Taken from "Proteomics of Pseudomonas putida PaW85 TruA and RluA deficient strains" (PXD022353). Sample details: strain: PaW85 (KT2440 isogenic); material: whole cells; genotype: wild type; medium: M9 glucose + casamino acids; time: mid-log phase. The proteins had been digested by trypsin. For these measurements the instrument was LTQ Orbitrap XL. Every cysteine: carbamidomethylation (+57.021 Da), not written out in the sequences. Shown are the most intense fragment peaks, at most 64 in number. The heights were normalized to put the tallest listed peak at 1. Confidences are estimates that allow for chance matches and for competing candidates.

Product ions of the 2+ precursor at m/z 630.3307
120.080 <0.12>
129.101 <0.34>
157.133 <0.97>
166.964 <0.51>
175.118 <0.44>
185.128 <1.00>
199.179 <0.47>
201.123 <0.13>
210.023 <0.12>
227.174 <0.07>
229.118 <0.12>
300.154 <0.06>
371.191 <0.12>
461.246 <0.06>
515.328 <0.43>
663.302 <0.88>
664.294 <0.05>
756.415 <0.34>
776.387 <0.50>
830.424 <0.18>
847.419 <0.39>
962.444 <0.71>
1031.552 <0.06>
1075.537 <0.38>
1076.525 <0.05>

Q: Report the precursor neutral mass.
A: That works out to 1258.647 Da: (m/z − 1.00728) × 2.

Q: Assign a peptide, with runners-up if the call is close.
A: {"ALLDALSDQASR": "firm"}

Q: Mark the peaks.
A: a2 at 157.133, y1 at 175.118, b2 at 185.128, internal LL-CO at 199.179, internal LS at 201.123, internal LL at 227.174, internal LD at 229.118, internal LDA at 300.154, y4 at 461.246, y6 at 663.302, y7 at 776.387, y8 at 847.419, y9 at 962.444, y10 at 1075.537

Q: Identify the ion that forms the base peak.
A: The ion at m/z 185.128 is b2, corresponding to the first 2 residues (AL), charge 1+.